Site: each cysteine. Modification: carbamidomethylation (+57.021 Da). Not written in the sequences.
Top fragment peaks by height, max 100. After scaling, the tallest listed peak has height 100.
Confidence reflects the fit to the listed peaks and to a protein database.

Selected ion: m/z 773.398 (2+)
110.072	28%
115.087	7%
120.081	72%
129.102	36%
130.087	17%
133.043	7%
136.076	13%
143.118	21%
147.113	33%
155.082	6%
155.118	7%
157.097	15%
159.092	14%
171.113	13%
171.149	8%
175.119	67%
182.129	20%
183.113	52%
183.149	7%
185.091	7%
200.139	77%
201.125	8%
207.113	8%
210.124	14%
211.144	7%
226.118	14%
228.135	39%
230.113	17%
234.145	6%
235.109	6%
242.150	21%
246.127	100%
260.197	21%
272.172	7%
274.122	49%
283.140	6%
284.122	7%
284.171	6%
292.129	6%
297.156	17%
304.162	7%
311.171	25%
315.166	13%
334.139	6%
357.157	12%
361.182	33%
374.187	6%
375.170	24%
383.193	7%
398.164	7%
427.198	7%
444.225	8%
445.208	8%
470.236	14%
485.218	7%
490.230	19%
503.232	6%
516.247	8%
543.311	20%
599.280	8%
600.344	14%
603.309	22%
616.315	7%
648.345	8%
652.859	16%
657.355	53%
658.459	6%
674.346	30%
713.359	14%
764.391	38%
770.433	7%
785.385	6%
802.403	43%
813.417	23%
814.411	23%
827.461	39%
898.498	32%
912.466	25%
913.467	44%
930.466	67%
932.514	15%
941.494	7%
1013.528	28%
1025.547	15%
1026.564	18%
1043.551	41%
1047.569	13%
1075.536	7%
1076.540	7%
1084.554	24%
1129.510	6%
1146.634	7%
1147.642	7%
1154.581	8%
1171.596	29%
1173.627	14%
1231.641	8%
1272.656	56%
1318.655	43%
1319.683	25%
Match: QVSFADAGIGGPADLK (confidence 0.99)
Elemental formula: C68H108N18O23
Matched intensity: 37%
Bonds covered: 13 of 15
Protein's organism: Frankia alni
Measured neutral mass: 1544.781 Da
Assigned peaks:
200.139: a2+
120.081: imm. F
657.355: y7+
1318.655: y14+
228.135: b2+
827.461: y9+
764.391: precursor-H2O++
129.102: y1-H2O+
147.113: y1+
898.498: y10+
1171.596: b13+
1013.528: y11+
1084.554: y12+
260.197: y2+
242.150: int AGI
543.311: y5+
297.156: b3-H2O+
130.087: y1-NH3+
600.344: y6+
226.118: int GPA
210.124: b2-H2O+
315.166: b3+
1231.641: y13+
445.208: b4-NH3+
516.247: b5-NH3+
444.225: b4-H2O+
770.433: y8+
616.315: y13++
284.122: int PAD
283.140: int GGPA
334.139: int FAD

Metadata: Taxonomy: Frankia alni ACN14a. Recorded for this sample: strain: ACN14a. The enzyme used for digestion was trypsin. Mass spectrometer: Q Exactive.